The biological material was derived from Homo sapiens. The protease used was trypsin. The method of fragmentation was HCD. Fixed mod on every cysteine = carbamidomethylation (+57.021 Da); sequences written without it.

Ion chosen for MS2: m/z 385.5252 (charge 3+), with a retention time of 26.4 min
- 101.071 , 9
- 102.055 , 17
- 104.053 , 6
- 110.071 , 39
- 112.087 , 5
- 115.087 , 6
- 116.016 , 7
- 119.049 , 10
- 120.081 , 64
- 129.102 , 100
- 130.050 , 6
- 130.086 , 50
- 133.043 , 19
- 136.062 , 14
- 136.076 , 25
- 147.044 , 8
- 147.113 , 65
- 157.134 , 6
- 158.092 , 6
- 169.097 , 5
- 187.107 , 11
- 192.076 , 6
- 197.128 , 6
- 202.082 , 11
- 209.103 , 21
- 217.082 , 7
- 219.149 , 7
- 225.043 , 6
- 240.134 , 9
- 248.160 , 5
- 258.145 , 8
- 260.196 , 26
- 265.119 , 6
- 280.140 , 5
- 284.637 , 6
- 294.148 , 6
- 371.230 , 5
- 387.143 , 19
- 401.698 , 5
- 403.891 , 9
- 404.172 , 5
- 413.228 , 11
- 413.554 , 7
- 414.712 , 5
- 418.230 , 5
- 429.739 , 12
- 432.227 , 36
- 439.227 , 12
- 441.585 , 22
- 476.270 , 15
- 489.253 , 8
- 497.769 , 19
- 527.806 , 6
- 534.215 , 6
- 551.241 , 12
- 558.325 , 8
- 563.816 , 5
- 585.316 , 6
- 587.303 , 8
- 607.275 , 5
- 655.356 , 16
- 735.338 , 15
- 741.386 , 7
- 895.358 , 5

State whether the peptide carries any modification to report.
No.

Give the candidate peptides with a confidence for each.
{"CSRFQSEIK": "very high"}

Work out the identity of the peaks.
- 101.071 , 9 [imm(Q)]
- 102.055 , 17 [imm(E)]
- 104.053 , 6 [unassigned]
- 110.071 , 39 [unassigned]
- 112.087 , 5 [imm(R-NH3)]
- 115.087 , 6 [unassigned]
- 116.016 , 7 [unassigned]
- 119.049 , 10 [unassigned]
- 120.081 , 64 [imm(F)]
- 129.102 , 100 [y1-H2O]
- 130.050 , 6 [unassigned]
- 130.086 , 50 [y1-NH3]
- 133.043 , 19 [a1]
- 136.062 , 14 [unassigned]
- 136.076 , 25 [unassigned]
- 147.044 , 8 [unassigned]
- 147.113 , 65 [y1]
- 157.134 , 6 [unassigned]
- 158.092 , 6 [unassigned]
- 169.097 , 5 [unassigned]
- 187.107 , 11 [unassigned]
- 192.076 , 6 [unassigned]
- 197.128 , 6 [unassigned]
- 202.082 , 11 [unassigned]
- 209.103 , 21 [unassigned]
- 217.082 , 7 [unassigned]
- 219.149 , 7 [unassigned]
- 225.043 , 6 [unassigned]
- 240.134 , 9 [unassigned]
- 248.160 , 5 [unassigned]
- 258.145 , 8 [unassigned]
- 260.196 , 26 [y2]
- 265.119 , 6 [unassigned]
- 280.140 , 5 [unassigned]
- 284.637 , 6 [unassigned]
- 294.148 , 6 [unassigned]
- 371.230 , 5 [y3-H2O]
- 387.143 , 19 [b3-NH3]
- 401.698 , 5 [unassigned]
- 403.891 , 9 [unassigned]
- 404.172 , 5 [b3]
- 413.228 , 11 [unassigned]
- 413.554 , 7 [unassigned]
- 414.712 , 5 [unassigned]
- 418.230 , 5 [unassigned]
- 429.739 , 12 [unassigned]
- 432.227 , 36 [unassigned]
- 439.227 , 12 [unassigned]
- 441.585 , 22 [unassigned]
- 476.270 , 15 [y4]
- 489.253 , 8 [y8-NH3^2]
- 497.769 , 19 [y8^2]
- 527.806 , 6 [unassigned]
- 534.215 , 6 [b4-NH3]
- 551.241 , 12 [b4]
- 558.325 , 8 [unassigned]
- 563.816 , 5 [unassigned]
- 585.316 , 6 [unassigned]
- 587.303 , 8 [y5-NH3]
- 607.275 , 5 [unassigned]
- 655.356 , 16 [unassigned]
- 735.338 , 15 [unassigned]
- 741.386 , 7 [unassigned]
- 895.358 , 5 [unassigned]